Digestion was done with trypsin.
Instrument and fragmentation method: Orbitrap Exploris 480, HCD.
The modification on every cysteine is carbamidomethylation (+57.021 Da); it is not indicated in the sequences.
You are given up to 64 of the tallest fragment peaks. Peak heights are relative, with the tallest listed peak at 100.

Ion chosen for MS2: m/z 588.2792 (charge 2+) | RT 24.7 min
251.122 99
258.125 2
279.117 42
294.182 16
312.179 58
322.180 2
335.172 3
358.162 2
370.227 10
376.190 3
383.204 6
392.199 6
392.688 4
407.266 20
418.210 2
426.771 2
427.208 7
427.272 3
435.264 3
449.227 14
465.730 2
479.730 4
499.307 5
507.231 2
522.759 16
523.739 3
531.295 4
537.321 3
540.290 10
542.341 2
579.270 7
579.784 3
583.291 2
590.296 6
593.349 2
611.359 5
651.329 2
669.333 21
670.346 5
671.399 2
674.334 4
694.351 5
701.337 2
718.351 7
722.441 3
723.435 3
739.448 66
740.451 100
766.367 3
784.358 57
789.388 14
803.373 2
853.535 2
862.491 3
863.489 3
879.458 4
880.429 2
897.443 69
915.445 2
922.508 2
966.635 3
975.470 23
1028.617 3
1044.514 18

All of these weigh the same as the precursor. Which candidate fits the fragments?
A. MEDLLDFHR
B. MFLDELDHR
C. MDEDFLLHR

B, namely MFLDELDHR.

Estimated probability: 0.99
Fragment matches:
mz,ion
251.122,a2
279.117,b2
312.179,y2
335.172,y5^2+
358.162,int. LDE
376.190,int. FLD
392.199,b3
392.688,y6^2+
427.208,y3
449.227,y7^2+
507.231,b4
522.759,y8^2+
540.290,y4
579.270,parent-H2O^2+
651.329,y5-H2O
669.333,y5
784.358,y6
880.429,y7-NH3
897.443,y7
1044.514,y8